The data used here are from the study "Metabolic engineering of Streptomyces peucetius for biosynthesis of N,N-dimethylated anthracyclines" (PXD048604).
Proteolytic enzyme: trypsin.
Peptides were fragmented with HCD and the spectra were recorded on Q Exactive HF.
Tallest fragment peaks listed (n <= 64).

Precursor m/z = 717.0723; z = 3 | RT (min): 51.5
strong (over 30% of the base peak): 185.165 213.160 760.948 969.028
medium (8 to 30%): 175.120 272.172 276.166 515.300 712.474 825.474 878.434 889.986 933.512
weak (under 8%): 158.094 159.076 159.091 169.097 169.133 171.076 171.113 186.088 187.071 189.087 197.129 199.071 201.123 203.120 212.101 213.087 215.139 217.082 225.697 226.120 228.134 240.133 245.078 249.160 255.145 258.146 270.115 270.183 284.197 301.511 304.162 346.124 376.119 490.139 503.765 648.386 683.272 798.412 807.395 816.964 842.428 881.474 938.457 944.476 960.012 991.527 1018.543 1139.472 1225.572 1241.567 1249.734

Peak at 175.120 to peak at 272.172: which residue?
A residue mass of 97.053, that of proline (P), matches the observed gap of 97.052.

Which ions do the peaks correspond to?
969.028 y18++
185.165 a2
760.948 y14++
213.160 b2
933.512 y17++
825.474 y15++
175.120 y1
712.474 y6
272.172 y2
889.986 y16++
255.145 y2-NH3
284.197 b3
171.113 VA internal
159.076 AS internal
960.012 y18-H2O++
217.082 SE internal
346.124 SEE internal
197.129 TL-H2O internal
1018.543 y19++
816.964 y15-NH3++
199.071 SE-H2O internal
158.094 y1-NH3
215.139 TL internal
258.146 VAS internal
189.087 SE-CO internal
240.133 VAS-H2O internal
226.120 PQ internal
881.474 y16-NH3++
648.386 y12++

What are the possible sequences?
- LVASEEPQAALRGDTLLLPR, 99%

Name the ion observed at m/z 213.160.
The peak at m/z 213.160 is assigned to b2, which represents the first 2 residues (LV), charge 1+.